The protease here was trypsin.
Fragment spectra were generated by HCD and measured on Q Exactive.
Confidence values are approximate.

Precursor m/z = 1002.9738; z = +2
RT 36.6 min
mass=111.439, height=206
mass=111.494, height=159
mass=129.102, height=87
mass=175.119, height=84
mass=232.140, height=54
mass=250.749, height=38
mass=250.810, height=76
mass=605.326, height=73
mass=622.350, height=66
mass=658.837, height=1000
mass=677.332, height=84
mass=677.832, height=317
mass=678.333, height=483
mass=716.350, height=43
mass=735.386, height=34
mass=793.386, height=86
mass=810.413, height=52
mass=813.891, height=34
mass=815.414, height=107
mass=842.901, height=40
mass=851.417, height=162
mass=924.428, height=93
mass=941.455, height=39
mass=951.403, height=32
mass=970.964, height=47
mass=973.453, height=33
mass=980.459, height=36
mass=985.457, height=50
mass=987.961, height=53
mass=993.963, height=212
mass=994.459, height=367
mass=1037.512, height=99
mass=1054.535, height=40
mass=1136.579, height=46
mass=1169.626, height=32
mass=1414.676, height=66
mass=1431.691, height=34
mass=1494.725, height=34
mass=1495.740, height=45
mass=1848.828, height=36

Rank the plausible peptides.
SSENGVDYVIMGMPHRGR, probability 0.99

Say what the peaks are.
175.119 (y1); 232.140 (y2); 605.326 (y5-NH3); 622.350 (y5); 658.837 (y11++); 716.350 (y12++); 793.386 (y7-NH3); 810.413 (y7); 842.901 (y15-NH3++); 851.417 (y15++); 924.428 (y8-NH3); 941.455 (y8); 951.403 (b9); 993.963 (parent-H2O++); 994.459 (parent-NH3++); 1037.512 (y9-NH3); 1054.535 (y9); 1136.579 (y10-NH3); 1414.676 (y12-NH3); 1431.691 (y12)

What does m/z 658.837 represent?
It is y11++ at m/z 658.837: the last 11 residues (YVIMGMPHRGR), charge 2+.

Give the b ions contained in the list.
b9.